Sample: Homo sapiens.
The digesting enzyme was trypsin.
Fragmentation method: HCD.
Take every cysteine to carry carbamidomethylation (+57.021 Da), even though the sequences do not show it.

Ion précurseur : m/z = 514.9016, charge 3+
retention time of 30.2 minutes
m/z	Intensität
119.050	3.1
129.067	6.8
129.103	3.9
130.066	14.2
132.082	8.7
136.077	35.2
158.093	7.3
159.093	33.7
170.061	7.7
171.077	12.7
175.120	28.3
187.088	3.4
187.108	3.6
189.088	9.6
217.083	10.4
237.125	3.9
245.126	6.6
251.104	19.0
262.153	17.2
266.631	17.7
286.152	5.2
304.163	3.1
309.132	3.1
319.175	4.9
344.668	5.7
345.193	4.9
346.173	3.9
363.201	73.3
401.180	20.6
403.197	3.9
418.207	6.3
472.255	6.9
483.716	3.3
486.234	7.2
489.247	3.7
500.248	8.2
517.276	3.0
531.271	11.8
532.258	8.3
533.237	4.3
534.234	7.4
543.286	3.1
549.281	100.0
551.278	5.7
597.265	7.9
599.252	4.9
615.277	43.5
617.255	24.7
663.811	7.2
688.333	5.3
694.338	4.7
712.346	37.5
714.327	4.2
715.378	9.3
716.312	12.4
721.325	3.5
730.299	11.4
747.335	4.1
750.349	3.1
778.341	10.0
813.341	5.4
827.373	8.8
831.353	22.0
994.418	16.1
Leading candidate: TDERDVN[+0.9840]YWTSR [confident, 99%]
PTMs: deamidation on N7 | Chemical formula: C65H95N19O25 | Theoretical neutral mass: 1541.6747 Da | Error: +5.4 ppm | Share of listed intensity explained: 68% | From protein: Hepatitis A virus cellular receptor 2 (HAVCR2, Q8TDQ0) | Location: 70-81 | Organism: Homo sapiens | Precursor neutral mass: 1541.683 Da | Residues whose order the peaks leave open: E3-D5
Fragment assignments: 136.077 is imm. Y | 158.093 is y1-NH3 | 159.093 is imm. W | 175.120 is y1 | 189.088 is a2 | 217.083 is b2 | 245.126 is y2-NH3 | 262.153 is y2 | 266.631 is y4-NH3++ | 286.152 is internal ER | 309.132 is b5++ | 345.193 is y3-H2O | 346.173 is y3-NH3 | 363.201 is y3 | 401.180 is internal DER | 486.234 is internal RDVN[+0.9840] | 500.248 is internal ERDV | 531.271 is y4-H2O | 532.258 is y4-NH3 | 549.281 is y4 | 599.252 is b5-H2O | 617.255 is b5 | 663.811 is y10++ | 694.338 is y5-H2O | 712.346 is y5 | 721.325 is y11++ | 813.341 is b7-H2O | 827.373 is y6 | 831.353 is b7 | 994.418 is b8